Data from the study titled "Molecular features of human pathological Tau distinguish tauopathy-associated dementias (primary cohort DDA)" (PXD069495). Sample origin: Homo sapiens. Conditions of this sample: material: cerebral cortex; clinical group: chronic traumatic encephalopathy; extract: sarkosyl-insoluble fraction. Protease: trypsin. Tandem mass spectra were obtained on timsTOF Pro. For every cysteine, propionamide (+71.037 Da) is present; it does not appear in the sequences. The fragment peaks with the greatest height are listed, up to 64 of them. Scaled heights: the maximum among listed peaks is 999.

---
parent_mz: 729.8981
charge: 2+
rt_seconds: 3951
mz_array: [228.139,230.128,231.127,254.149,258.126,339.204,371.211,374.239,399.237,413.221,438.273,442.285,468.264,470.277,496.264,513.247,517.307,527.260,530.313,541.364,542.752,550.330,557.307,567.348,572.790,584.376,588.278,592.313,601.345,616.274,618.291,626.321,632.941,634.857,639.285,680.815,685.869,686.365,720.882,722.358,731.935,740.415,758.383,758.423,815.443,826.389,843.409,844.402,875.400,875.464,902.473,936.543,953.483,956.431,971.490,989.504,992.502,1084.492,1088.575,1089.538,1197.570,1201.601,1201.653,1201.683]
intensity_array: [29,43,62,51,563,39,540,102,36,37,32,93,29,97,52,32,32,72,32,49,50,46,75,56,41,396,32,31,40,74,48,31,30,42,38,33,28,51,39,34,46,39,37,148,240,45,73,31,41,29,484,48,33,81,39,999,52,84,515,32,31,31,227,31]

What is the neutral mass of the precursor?
With 1.00728 as the proton mass, (m/z − 1.00728) × 2 = 1457.782 Da.

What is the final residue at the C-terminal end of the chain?
The residue is lysine (K).

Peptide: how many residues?
It contains 13 residues.

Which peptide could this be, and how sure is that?
1. AWLVSSGCPLQVK	99%

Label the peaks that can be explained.
mz,ion
989.504,y9
258.126,b2
371.211,b3
1088.575,y10
902.473,y8
584.376,y5
815.443,y7
1201.653,y11
758.423,y6
374.239,y3
470.277,b4
557.307,b5
567.348,y5-NH3
230.128,a2
875.400,b8
339.204,internal PLQ
720.882,parent-H2O^2
971.490,y9-H2O
399.237,internal WLV
438.273,internal PLQV
513.247,internal CPLQ
626.321,b6-H2O
685.869,y12-NH3^2